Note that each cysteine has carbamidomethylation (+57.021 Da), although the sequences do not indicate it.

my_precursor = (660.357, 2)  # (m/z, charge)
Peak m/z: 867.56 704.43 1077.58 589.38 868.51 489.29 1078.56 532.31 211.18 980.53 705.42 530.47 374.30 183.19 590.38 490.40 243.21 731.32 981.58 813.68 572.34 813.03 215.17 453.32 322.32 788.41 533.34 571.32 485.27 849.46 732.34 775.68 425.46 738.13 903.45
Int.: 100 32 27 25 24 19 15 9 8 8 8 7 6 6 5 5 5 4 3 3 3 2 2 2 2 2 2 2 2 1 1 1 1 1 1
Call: IEPLYDGPLFR
Confidence: 0.99
Molecular formula: C63H94N14O17 | Calculated mass: 1318.6921 Da | Cleavages seen: 6 of 10 | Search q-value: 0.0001 | Observed mass: 1318.699 Da
Peak identities: a2 at 215.17 | b2 at 243.21 | b4 at 453.32 | y9-18^2+ at 530.47 | y4 at 532.31 | y4 M+1 at 533.34 | y5-17 at 572.34 | y5 at 589.38 | y5 M+1 at 590.38 | y6 at 704.43 | y6 M+1 at 705.42 | b6 at 731.32 | b6 M+1 at 732.34 | b7 at 788.41 | y7-18 at 849.46 | y7 at 867.56 | y7 M+1 at 868.51 | y8 at 980.53 | y8 M+1 at 981.58 | y9 at 1077.58 | y9 M+1 at 1078.56

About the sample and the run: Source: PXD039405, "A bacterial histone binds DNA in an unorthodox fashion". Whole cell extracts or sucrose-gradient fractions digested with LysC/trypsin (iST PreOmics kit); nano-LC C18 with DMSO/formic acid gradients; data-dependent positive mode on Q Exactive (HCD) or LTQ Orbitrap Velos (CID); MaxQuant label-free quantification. Peptides were produced with trypsin as the protease. Acquired with CID fragmentation. MS2 resolution: low (0.5 m/z tolerance).